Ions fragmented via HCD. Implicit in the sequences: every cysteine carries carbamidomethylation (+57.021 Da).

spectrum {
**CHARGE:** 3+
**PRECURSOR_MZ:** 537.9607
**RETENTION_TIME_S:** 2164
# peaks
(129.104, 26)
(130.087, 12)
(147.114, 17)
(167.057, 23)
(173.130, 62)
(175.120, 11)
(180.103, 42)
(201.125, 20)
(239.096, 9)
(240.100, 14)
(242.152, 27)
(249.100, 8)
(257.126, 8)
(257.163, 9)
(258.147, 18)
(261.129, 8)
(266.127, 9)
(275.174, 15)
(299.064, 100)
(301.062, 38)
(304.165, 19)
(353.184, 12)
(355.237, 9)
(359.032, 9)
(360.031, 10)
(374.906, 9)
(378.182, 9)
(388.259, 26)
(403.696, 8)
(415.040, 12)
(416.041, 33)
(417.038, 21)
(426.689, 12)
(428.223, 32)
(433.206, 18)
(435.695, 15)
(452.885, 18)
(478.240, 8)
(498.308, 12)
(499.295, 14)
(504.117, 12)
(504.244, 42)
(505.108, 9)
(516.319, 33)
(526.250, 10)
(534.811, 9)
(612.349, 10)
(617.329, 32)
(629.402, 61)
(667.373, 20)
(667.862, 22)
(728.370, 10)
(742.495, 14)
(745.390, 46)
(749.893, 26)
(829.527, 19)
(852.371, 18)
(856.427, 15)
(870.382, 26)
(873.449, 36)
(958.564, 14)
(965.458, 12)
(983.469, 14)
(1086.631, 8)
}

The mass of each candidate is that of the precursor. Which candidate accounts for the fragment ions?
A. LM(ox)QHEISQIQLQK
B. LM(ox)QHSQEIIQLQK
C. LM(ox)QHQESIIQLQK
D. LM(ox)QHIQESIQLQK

Choice C (LM(ox)QHQESIIQLQK). b and y ions that find a matching peak: 11 for A, 14 for B, 16 for C and 11 for D.

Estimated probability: 0.99
Fragment matches: 147.114: y1, 275.174: y2, 388.259: y3, 516.319: y4, 629.402: y5, 742.495: y6, 829.527: y7, 958.564: y8, 1086.631: y9, 612.349: y10²⁺, 749.893: y12²⁺, 261.129: b2, 526.250: b4, 870.382: b7, 435.695: b7²⁺, 983.469: b8, 129.104: y1-H2O, 130.087: y1-NH3, 257.163: y2-H2O, 258.147: y2-NH3, 498.308: y4-H2O, 499.295: y4-NH3, 534.811: y9-H2O²⁺, 667.373: y11-H2O²⁺, 667.862: y11-NH3²⁺, 852.371: b7-H2O, 426.689: b7-H2O²⁺, 965.458: b8-H2O, 355.237: IIQ internal